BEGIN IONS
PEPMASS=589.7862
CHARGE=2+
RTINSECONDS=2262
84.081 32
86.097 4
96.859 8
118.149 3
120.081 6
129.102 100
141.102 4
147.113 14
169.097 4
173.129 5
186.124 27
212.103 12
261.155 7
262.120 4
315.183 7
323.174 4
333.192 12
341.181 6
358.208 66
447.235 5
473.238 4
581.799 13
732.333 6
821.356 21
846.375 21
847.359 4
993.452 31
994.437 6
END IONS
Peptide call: GKFNMQDPNK
Reliability: confident
Molecular formula: C50H79N15O16S
Mass error: +2.4 ppm
Matched intensity: 88%
Bond coverage: 7 of 9
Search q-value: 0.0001
Order not shown by the fragments: G1-K2, M5-Q6
Annotation:
  84.081 imm(K-NH3)
  120.081 imm(F)
  129.102 y1-H2O
  147.113 y1
  169.097 b2-NH3
  186.124 b2
  212.103 int(PN)
  261.155 y2
  262.120 int(FN)
  315.183 b3-H2O
  333.192 b3
  341.181 y3-NH3
  358.208 y3
  447.235 b4
  473.238 y4
  732.333 y6
  821.356 b7
  846.375 y7
  993.452 y8

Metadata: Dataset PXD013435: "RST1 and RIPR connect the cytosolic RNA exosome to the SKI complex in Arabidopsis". Species: Arabidopsis thaliana. Co-immunoprecipitation proteomics in Arabidopsis flower buds to identify partners of the cytosolic RNA exosome. GFP-tagged RST1, RIPR, RRP41, RRP45B/CER7 and RRP45A were used as baits, compared with control IPs (wild type or free GFP with anti-GFP antibodies, and anti-HA IPs). Conditions of this sample: strain: Col-0; material: flower buds. Proteolysis: trypsin. Measured on Q Exactive.